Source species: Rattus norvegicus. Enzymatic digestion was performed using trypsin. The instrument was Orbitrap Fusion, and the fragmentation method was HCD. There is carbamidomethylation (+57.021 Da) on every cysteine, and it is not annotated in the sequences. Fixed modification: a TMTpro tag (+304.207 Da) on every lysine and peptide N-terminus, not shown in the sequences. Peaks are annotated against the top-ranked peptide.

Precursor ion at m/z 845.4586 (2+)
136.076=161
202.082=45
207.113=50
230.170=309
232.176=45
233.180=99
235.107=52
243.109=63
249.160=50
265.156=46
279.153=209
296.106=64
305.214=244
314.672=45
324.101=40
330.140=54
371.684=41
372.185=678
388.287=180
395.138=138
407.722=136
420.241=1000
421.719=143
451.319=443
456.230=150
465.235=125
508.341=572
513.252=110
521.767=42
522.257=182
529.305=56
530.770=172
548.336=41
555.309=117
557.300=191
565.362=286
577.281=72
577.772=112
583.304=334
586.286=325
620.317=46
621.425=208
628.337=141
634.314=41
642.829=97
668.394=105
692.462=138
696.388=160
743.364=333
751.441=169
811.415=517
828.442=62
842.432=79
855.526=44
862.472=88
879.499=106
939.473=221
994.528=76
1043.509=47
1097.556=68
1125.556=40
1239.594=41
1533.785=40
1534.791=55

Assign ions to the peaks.
y1 +K 451.319 | y2 +N 565.362 | y3 +W 751.441 | y4 +Q 879.499 | y5 +D 994.528 | b1 +D 420.241 | b2 +Y 583.304 | b3 +I 696.388 | b4 +D 811.415 | b5 +Q 939.473 | b6 +W 1125.556 | b7 +N 1239.594 | y2-NH3 548.336 | y4-NH3 862.472 | a2 555.309 | a3 668.394 | a6 1097.556 | Imm-Y 136.076 | tag ion 305.214

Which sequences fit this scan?
DYIDQWNK
Est. probability: 99%
Competing matches: none
Further peaks fit a co-eluting peptide: DHADVSNQLYACYAIGK (3+), giving y2 508.341 | b2 557.300 | y3 621.425 | b3 628.337 | y4 692.462 | b4 743.364 | b5 842.432 | y5 855.526 | b7 1043.509